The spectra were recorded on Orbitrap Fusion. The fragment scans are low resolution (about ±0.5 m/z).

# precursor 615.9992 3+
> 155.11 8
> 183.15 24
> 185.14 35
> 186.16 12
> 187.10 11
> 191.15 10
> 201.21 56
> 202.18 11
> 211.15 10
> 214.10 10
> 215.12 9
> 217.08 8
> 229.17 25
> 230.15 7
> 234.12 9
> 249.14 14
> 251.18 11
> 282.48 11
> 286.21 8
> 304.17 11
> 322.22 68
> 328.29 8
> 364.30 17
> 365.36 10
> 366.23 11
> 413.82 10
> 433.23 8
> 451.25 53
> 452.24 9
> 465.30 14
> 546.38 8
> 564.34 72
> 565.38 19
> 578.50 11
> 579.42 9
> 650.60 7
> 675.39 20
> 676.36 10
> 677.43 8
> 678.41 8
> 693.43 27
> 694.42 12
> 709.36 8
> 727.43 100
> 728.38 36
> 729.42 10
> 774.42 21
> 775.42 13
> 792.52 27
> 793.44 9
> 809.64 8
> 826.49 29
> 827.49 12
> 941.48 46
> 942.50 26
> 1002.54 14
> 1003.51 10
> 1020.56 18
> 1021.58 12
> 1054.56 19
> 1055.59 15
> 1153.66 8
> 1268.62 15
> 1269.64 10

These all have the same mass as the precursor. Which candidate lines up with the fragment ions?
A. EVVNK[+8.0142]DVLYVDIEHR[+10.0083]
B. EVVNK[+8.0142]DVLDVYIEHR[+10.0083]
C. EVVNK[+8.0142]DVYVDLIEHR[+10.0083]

EVVNK[+8.0142]DVLDVYIEHR[+10.0083], candidate B. Matched b and y fragment ions: 15 for A, 20 for B and 15 for C.

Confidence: 99%
Fragment matches: y1 +R[+10.0083] (185.14) | y2 +H (322.22) | y3 +E (451.25) | y4 +I (564.34) | y5 +Y (727.43) | y5^2+ (364.30) | y6 +V (826.49) | y6^2+ (413.82) | y7 +D (941.48) | y8 +L (1054.56) | y9 +V (1153.66) | y10 +D (1268.62) | y13^2+ +VNK[+8.0142] (809.64) | b2 +EV (229.17) | b3 +V (328.29) | b5 +NK[+8.0142] (578.50) | b6 +D (693.43) | b7 +V (792.52) | b9 +LD (1020.56) | y2-H2O (304.17) | y3-H2O (433.23) | y4-H2O (546.38) | y5-H2O (709.36) | b2-H2O (211.15) | b6-H2O (675.39) | b7-H2O (774.42) | b9-H2O (1002.54) | a2 (201.21) | y3 M+1 (452.24) | y4 M+1 (565.38) | b6 M+1 (694.42) | y5 M+1 (728.38) | b7-H2O M+1 (775.42) | b7 M+1 (793.44) | y6 M+1 (827.49) | y7 M+1 (942.50) | b9-H2O M+1 (1003.51) | b9 M+1 (1021.58) | y8 M+1 (1055.59) | y10 M+1 (1269.64)